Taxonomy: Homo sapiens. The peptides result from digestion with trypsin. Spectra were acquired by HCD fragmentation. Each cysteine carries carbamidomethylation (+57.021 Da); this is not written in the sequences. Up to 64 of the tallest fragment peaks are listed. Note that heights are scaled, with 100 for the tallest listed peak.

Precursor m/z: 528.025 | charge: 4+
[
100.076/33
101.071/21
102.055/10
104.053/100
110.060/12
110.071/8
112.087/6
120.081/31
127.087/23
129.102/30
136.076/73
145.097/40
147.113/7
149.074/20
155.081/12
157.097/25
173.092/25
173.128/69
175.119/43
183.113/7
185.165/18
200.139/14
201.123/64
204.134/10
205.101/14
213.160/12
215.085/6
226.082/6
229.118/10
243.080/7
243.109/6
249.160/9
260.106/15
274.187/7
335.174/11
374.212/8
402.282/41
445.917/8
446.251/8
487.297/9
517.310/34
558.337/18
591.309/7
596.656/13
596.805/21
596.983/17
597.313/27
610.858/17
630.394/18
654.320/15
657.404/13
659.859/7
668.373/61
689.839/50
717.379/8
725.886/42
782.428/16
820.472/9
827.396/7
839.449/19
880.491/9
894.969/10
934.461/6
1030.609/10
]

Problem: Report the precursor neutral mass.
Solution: From (m/z − 1.00728) × 4 we get 2108.071 Da.

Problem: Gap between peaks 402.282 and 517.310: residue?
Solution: The difference is 115.028, which corresponds to aspartate (D), residue mass 115.027.

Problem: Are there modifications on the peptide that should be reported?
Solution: Yes, the peptide is modified: deamidation on N7.

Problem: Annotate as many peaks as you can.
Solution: 175.12: y1 +R, 274.19: y2 +V, 402.28: y3 +K, 517.31: y4 +D, 630.39: y5 +L, 880.49: y7 +SY, 610.86: y10++ +RLA, 668.37: y11++ +D, 445.92: y11+++, 725.89: y12++ +N(deam), 782.43: y13++ +L, 839.45: y14++ +N, 173.09: b2 +AT, 659.86: y11-NH3++, 717.38: y12-NH3++, 894.97: y15-NH3++, 155.08: b2-H2O, 145.10: a2, 201.12: internal LN(deam)-CO, 229.12: internal LN(deam), 243.11: internal QN, 260.11: internal MQ, 101.07: Q immonium, 104.05: M immonium, 112.09: R-NH3 immonium, 136.08: Y immonium, 446.25: y11+++ 13C

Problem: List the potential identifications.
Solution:
1. ATMQNLN(deam)DRLASYLDKVR, probability 99%

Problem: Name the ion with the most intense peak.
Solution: Ion M immonium is the peak at m/z 104.053: the immonium ion of methionine.